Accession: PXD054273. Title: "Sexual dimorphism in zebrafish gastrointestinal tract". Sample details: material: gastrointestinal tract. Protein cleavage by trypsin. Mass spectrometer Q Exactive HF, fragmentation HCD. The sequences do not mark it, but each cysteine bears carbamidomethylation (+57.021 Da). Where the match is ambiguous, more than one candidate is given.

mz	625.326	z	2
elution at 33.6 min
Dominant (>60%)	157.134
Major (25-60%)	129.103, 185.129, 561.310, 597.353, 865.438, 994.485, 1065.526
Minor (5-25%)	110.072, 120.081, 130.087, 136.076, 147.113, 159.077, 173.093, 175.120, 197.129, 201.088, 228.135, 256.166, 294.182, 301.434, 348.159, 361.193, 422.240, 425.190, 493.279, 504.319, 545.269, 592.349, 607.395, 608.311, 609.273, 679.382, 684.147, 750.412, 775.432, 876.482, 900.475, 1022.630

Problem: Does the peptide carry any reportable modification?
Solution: No modifications to list.

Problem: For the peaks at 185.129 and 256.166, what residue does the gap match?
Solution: Here the gap is 71.037, a match for alanine (A) with its residue mass of 71.037.

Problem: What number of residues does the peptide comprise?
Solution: It has 12 residues.

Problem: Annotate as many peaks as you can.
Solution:
- y1, 147.113
- y2, 294.182
- y3, 422.240
- y4, 493.279
- y5, 592.349
- y6, 679.382
- y7, 750.412
- y8, 865.438
- y9, 994.485
- y10, 1065.526
- b2, 185.129
- b3, 256.166
- y1-18, 129.103
- y1-17, 130.087
- a2, 157.134
- int(AS), 159.077
- int(AE-28), 173.093
- int(AE), 201.088
- imm. F, 120.081

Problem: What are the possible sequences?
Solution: AIAEDASVAQFK (0.99)

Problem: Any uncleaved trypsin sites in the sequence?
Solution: Zero missed sites.

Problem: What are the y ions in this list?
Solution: y1, y2, y3, y4, y5, y6, y7, y8, y9 and y10.

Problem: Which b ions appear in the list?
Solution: b2 and b3.

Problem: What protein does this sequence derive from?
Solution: Ubiquilin-4 (ubqln4, Q4G000), residues 40 to 51.